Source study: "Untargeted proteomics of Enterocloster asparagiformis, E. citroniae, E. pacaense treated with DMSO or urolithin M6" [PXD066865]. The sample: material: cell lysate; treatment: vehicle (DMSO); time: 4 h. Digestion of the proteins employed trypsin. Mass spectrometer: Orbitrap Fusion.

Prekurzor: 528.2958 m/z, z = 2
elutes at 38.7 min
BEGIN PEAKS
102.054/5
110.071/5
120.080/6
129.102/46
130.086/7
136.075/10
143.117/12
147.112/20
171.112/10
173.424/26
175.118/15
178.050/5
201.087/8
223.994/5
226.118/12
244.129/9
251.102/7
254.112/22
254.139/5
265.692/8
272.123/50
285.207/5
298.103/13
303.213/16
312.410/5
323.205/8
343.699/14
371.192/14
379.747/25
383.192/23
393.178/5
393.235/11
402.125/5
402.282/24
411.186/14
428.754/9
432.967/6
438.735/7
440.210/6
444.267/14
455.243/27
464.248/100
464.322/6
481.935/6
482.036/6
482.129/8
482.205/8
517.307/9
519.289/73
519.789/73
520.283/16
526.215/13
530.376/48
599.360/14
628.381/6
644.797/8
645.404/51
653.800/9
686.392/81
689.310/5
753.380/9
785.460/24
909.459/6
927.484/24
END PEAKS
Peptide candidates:
1. (-17.03)-QGEIDKVRK: almost certain
Modifications: cyclisation to pyroglutamate on the N-terminus; Formula: C45H78N14O15; Theoretical neutral mass: 1054.5771 Da; Explained intensity: 46%; Bonds covered: 7 of 8; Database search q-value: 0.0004; From protein: Aldehyde-alcohol dehydrogenase (CLOSTASPAR_00305, C0CTK7); Residues: 289-297; Order taken from the database: Q1-G2
Fragment annotation: immonium E 102.054, y1-H2O 129.102, y1-NH3 130.086, y1 147.112, y4++ 265.692, b3 298.103, y2 303.213, y5++ 323.205, y6++ 379.747, a4 383.192, b4-H2O 393.178, y3 402.282, b4 411.186, y7++ 444.267, b8++ 455.243, p-H2O++ 519.289, p-H2O++ isotope 519.789, b5 526.215, y4 530.376, y5-NH3 628.381, y5 645.404, b7 753.380